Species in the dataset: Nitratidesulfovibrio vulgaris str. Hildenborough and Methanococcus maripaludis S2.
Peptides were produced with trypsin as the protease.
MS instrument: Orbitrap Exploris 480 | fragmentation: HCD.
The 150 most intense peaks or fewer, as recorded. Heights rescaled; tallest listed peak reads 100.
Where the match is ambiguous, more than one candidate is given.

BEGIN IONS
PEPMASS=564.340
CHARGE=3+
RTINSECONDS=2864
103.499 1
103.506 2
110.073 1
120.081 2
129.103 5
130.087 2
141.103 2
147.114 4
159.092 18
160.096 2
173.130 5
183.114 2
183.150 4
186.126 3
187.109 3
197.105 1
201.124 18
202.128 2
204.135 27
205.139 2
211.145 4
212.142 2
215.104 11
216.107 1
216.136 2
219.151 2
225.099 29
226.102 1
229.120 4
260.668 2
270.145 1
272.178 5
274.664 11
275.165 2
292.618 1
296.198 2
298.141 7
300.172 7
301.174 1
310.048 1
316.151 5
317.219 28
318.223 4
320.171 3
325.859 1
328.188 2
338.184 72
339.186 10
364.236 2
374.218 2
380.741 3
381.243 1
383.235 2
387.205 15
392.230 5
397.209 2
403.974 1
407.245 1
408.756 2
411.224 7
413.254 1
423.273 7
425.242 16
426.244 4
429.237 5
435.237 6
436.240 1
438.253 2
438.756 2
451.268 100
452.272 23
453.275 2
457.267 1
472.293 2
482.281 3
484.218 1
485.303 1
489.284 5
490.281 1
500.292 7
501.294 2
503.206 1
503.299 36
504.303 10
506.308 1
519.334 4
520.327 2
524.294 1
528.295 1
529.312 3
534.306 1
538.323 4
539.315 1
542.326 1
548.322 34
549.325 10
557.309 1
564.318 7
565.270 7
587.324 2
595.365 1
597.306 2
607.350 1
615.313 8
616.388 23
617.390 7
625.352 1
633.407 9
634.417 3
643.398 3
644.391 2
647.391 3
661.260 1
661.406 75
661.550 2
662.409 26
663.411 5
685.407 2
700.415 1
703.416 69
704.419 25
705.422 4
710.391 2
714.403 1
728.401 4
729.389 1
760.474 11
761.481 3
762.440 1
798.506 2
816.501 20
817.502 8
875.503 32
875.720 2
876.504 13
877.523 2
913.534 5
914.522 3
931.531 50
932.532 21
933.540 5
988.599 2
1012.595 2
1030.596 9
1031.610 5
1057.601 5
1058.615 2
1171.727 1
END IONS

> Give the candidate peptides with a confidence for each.
SHIIPLVDLSLWLGK, 0.99

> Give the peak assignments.
110.073 (immonium H); 129.103 (y(1)-H2O); 130.087 (y(1)-NH3); 147.114 (y(1)); 159.092 (immonium W); 160.096 (immonium W M+1); 173.130 (internal LS-CO); 183.114 (internal LS-H2O); 183.150 (internal IP-CO); 186.126 (y(2)-H2O); 187.109 (y(2)-NH3); 197.105 (a(2)); 201.124 (internal LS); 202.128 (internal LS M+1); 204.135 (y(2)); 205.139 (y(2) M+1); 211.145 (internal IP); 215.104 (internal VD); 216.107 (internal VD M+1); 225.099 (b(2)); 226.102 (b(2) M+1); 229.120 (internal DL); 272.178 (internal LW-CO); 274.664 (b(5)++); 275.165 (b(5)++ M+1); 298.141 (internal DLS-H2O); 300.172 (internal LW); 301.174 (internal LW M+1); 316.151 (internal DLS); 317.219 (y(3)); 318.223 (y(3) M+1); 320.171 (b(3)-H2O); 328.188 (internal LVD); 338.184 (b(3)); 339.186 (b(3) M+1); 364.236 (internal HII); 380.741 (b(7)++); 381.243 (b(7)++ M+1); 387.205 (internal SLW); 408.756 (y(7)++); 413.254 (internal LWL); 423.273 (a(4)); 425.242 (internal PLVD); 426.244 (internal PLVD M+1); 429.237 (internal DLSL); 438.253 (b(8)++); 438.756 (b(8)++ M+1); 451.268 (b(4)); 452.272 (b(4) M+1); 453.275 (b(4) M+2); 457.267 (y(8)-H2O++); 500.292 (internal LSLW); 501.294 (internal LSLW M+1); 503.299 (y(4)); 504.303 (y(4) M+1); 520.327 (a(5)); 529.312 (b(10)-H2O++); 538.323 (internal PLVDL); 548.322 (b(5)); 549.325 (b(5) M+1); 616.388 (y(5)); 617.390 (y(5) M+1); 633.407 (a(6)); 643.398 (b(6)-H2O); 661.406 (b(6)); 662.409 (b(6) M+1); 663.411 (b(6) M+2); 685.407 (y(6)-H2O); 703.416 (y(6)); 704.419 (y(6) M+1); 705.422 (y(6) M+2); 760.474 (b(7)); 761.481 (b(7) M+1); 816.501 (y(7)); 817.502 (y(7) M+1); 875.503 (b(8)); 876.504 (b(8) M+1); 931.531 (y(8)); 932.532 (y(8) M+1); 933.540 (y(8) M+2); 1012.595 (y(9)-H2O); 1030.596 (y(9)); 1057.601 (b(10)-H2O)

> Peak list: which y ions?
y1, y2, y3, y4, y5, y6, y7, y8 and y9.

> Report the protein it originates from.
Chemotaxis protein CheV (cheV-1, Q72G07, Nitratidesulfovibrio vulgaris), residues 73 to 87.